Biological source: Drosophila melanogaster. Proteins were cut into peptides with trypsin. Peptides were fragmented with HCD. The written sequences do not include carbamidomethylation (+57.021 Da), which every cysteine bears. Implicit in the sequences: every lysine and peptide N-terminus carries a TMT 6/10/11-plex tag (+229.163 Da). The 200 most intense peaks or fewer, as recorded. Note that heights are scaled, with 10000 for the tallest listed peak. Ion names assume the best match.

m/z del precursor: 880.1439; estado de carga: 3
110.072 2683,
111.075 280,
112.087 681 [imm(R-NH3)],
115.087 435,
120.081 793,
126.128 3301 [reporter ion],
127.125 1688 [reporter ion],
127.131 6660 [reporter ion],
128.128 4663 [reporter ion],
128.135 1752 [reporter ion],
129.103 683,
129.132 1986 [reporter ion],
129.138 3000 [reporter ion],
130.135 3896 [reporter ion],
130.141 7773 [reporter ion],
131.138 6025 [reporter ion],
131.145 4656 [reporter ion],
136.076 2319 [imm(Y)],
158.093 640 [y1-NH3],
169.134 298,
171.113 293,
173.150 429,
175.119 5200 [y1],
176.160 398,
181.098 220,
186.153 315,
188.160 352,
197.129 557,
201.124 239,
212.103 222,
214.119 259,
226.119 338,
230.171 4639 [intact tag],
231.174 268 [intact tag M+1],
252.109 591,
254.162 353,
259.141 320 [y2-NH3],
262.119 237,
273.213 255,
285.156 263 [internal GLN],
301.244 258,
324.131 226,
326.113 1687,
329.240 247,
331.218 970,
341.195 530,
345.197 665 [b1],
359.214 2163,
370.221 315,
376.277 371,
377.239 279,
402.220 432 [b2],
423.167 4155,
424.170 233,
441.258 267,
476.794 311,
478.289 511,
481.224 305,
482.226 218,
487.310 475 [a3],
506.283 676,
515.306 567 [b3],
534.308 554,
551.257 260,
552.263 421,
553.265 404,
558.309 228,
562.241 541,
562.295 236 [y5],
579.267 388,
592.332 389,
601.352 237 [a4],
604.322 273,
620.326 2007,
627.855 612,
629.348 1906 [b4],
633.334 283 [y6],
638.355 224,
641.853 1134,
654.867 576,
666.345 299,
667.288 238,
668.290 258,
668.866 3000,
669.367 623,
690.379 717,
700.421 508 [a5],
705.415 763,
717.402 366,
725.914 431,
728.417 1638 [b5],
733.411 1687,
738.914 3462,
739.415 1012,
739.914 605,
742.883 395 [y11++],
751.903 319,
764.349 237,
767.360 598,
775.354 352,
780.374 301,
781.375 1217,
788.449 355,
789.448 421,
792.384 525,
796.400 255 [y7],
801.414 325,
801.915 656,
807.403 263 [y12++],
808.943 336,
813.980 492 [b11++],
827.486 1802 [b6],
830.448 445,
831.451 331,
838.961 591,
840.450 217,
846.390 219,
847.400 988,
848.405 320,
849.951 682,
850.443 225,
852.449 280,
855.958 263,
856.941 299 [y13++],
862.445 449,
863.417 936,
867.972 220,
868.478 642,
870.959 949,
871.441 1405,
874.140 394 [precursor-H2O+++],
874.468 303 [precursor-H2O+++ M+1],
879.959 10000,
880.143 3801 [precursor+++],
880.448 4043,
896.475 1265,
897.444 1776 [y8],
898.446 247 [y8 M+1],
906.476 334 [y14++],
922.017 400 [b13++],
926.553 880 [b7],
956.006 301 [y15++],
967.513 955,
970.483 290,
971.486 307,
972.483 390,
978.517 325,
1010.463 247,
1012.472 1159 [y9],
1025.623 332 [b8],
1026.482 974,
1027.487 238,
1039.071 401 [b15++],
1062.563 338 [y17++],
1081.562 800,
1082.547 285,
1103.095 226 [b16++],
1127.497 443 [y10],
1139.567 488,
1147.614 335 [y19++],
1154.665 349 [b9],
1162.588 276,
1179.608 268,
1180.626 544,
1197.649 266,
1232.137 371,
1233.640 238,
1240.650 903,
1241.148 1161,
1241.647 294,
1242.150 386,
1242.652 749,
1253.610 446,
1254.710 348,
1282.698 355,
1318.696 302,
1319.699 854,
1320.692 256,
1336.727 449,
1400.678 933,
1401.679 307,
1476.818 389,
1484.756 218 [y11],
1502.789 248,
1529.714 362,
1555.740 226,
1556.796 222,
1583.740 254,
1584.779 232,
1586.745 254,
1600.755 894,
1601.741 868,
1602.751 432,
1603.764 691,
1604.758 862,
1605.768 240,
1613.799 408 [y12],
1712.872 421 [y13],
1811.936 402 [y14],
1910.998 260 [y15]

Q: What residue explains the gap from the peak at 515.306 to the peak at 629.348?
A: The gap is 114.042, which matches asparagine (N), residue mass 114.043.

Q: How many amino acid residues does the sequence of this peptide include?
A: It contains 20 residues.

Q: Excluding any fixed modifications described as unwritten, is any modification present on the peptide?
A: No modification to report.

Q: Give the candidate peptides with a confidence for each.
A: DGLNVVVVEKDDTYAQSATR 99%